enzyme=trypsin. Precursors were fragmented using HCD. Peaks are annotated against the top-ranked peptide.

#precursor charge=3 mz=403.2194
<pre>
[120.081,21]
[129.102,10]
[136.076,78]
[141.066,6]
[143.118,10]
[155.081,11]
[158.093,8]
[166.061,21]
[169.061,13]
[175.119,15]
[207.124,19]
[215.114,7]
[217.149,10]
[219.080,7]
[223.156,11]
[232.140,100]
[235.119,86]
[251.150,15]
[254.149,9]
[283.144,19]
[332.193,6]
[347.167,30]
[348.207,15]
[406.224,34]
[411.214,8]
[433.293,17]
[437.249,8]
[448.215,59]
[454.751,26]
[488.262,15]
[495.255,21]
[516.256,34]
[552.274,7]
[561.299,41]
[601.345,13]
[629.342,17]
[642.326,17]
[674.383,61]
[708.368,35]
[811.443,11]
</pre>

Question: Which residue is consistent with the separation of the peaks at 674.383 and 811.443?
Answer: The interval measures 137.060 and matches histidine (H), residue mass 137.059.

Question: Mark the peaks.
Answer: 232.140 y(2); 235.119 internal PH; 674.383 y(6); 448.215 y(4); 561.299 y(5); 516.256 b(5)-H2O; 406.224 y(7)^2; 347.167 y(3); 454.751 y(8)^2; 207.124 internal PH-CO; 629.342 b(6)-H2O; 175.119 y(1); 251.150 internal HL; 169.061 b(2)-H2O; 811.443 y(7); 223.156 internal HL-CO; 158.093 y(1)-NH3; 215.114 y(2)-NH3

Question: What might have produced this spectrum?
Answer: EGLPHLITDGR (near certain)

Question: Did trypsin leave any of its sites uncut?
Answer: Missed sites: 0.